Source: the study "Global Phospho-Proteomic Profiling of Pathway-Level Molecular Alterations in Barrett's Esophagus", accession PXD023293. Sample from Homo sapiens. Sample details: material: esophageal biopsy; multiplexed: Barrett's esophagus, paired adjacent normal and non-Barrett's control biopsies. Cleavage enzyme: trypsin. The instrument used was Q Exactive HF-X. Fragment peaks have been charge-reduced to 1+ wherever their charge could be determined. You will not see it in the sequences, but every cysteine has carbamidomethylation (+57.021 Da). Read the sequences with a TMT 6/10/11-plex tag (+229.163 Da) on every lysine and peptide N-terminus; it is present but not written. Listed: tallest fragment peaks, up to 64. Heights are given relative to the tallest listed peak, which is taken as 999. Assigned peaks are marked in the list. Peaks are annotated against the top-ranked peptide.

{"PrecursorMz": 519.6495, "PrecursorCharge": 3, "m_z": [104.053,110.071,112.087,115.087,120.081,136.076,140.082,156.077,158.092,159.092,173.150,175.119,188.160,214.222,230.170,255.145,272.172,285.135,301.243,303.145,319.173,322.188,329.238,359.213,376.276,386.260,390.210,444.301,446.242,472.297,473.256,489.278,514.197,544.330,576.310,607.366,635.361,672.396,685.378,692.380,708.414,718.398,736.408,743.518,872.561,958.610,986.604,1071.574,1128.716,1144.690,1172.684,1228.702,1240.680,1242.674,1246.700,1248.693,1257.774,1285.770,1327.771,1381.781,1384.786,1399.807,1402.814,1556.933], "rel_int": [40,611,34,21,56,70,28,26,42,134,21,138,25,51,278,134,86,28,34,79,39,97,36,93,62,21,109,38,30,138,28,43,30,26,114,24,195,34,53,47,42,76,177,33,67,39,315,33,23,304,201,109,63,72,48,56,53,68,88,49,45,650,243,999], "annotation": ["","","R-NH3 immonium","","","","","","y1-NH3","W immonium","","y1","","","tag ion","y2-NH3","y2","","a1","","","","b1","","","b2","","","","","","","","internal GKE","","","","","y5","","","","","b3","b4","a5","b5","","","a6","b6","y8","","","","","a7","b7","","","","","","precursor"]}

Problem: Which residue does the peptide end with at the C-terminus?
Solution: Arginine, symbol R.

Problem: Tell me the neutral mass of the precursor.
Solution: 1555.927 Da = 3 × (m/z − 1.00728).

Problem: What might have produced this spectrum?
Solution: VGKENWLPR
Assignment confidence: almost certain